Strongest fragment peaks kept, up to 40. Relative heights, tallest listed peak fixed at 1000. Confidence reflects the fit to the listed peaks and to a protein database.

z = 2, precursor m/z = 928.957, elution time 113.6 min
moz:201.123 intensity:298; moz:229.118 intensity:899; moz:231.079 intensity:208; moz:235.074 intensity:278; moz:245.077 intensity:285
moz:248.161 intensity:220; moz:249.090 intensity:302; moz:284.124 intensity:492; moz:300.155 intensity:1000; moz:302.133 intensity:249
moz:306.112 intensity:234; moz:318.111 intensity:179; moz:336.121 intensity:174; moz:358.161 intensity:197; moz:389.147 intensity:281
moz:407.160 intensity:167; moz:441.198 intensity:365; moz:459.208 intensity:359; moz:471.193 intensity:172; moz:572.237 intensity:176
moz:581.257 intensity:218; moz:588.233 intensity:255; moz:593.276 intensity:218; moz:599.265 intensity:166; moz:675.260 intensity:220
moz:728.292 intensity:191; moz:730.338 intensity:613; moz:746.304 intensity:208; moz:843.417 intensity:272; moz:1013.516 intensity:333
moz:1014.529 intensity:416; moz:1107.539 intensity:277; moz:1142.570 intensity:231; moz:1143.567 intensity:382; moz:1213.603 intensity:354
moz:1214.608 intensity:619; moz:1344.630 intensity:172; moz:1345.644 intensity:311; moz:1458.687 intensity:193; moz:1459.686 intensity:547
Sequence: VEAVNMAEGIIHDTETK, secure
Mods: none | Cleavages seen: 11 of 16 | Protein: Stress-70 protein, mitochondrial (Hspa9, P38647) | Location: 579-595 | Precursor neutral mass: 1855.899 Da
Peaks accounted for: 201.12 -> a_2, 229.12 -> b_2, 248.16 -> y_2, 300.16 -> b_3, 389.15 -> int. MAEG, 593.28 -> y_5, 730.34 -> y_6, 843.42 -> y_7, 1013.52 -> y_9, 1014.53 -> y_9 13C, 1142.57 -> y_10, 1213.60 -> y_11, 1344.63 -> y_12, 1458.69 -> y_13

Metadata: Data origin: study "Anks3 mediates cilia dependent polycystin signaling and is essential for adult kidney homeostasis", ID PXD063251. In terms of species, the sample is from Mus musculus. Sample conditions: strain: Pkd1 flox/flox; Pax8rtTA; TetOCre; material: primary kidney cell culture; extract: anti-Anks3 immunoprecipitate, 75 kDa gel band. Cleaved with trypsin. The mass spectrometer was Q Exactive Plus.